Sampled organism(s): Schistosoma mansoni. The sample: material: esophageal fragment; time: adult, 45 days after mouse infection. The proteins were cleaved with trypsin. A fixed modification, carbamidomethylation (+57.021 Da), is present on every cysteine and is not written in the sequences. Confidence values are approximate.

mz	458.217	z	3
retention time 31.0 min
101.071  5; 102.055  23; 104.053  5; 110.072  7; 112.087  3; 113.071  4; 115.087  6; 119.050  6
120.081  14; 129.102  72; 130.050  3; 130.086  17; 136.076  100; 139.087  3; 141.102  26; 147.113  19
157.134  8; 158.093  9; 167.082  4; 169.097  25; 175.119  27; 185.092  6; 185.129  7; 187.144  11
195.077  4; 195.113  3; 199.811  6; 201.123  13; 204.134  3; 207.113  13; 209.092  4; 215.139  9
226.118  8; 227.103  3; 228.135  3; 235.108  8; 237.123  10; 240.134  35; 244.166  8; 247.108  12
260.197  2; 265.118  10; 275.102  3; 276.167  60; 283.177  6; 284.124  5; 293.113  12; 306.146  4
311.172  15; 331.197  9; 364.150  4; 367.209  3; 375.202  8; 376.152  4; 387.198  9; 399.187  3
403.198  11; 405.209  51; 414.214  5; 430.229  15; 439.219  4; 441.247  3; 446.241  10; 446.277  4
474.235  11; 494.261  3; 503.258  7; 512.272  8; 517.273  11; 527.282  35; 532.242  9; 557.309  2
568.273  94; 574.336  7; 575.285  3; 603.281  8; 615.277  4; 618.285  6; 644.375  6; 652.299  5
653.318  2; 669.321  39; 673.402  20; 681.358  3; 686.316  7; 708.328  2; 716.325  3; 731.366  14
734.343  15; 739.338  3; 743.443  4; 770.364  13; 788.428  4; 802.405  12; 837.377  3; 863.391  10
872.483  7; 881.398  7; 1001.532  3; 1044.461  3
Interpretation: APAAYETTYETR (confident)
Calculated monoisotopic mass: 1371.6307 Da | Share of listed intensity explained: 57% | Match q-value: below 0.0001 | From protein: Putative marvel-containing potential lipid raft-associated protein (G4VKT0) | Protein positions: 4-15 | Residues the ladder does not order: A1-P2
Ions assigned: 175.12 = y_1; 276.17 = y_2; 405.21 = y_3; 568.27 = y_4; 669.32 = y_5; 770.36 = y_6; 169.10 = b_2; 240.13 = b_3; 311.17 = b_4; 474.24 = b_5; 603.28 = b_6; 158.09 = y_1-NH3; 387.20 = y_3-H2O; 652.30 = y_5-NH3; 881.40 = y_7-H2O; 1044.46 = y_8-H2O; 686.32 = b_7-H2O; 141.10 = a_2; 283.18 = a_4; 446.24 = a_5; 575.29 = a_6; 207.11 = internal-AY-CO; 235.11 = internal-AY; 237.12 = internal-TY-CO; 247.11 = internal-TY-H2O; 265.12 = internal-TY; 275.10 = internal-YE-H2O; 293.11 = internal-YE; 306.15 = internal-AAY; 364.15 = internal-AYE; 403.20 = internal-PAAY; 532.24 = internal-PAAYE; 102.06 = imm E; 112.09 = imm R-NH3; 136.08 = imm Y